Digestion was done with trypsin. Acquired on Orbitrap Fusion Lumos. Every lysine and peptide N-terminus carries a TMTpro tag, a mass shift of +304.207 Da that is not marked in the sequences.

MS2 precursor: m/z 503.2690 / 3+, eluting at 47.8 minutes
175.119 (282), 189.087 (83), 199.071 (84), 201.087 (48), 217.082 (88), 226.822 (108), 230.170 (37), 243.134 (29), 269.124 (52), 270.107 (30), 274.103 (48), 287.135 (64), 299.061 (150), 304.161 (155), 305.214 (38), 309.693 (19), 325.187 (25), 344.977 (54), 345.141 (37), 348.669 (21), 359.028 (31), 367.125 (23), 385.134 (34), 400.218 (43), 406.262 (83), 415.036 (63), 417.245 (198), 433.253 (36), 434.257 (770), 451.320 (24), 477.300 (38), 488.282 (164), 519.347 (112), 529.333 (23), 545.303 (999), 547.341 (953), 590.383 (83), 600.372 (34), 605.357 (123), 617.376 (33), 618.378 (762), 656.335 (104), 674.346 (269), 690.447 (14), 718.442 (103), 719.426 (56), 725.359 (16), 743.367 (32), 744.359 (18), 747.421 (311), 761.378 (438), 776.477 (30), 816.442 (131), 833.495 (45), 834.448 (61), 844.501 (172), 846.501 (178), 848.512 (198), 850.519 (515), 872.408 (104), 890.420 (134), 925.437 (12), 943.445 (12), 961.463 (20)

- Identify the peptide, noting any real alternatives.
  1) ELAESEGAIER 0.99

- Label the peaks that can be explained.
  545.303: y5, 547.341: b2, 434.257: b1, 618.378: b3, 761.378: y7, 747.421: b4, 175.119: y1, 674.346: y6, 417.245: y3, 488.282: y4, 304.161: y2, 890.420: y8, 816.442: b5-H2O, 519.347: a2, 656.335: y6-H2O, 872.408: y8-H2O, 217.082: internal ES, 199.071: internal ES-H2O, 189.087: internal ES-CO, 590.383: a3, 406.262: a1, 287.135: y2-NH3, 834.448: b5, 719.426: a4, 201.087: internal AE, 274.103: internal SEG, 400.218: y3-NH3, 305.214: whole tag, 345.141: internal SEGA, 600.372: b3-H2O, 743.367: y7-H2O, 243.134: internal IE, 529.333: b2-H2O, 961.463: y9, 943.445: y9-H2O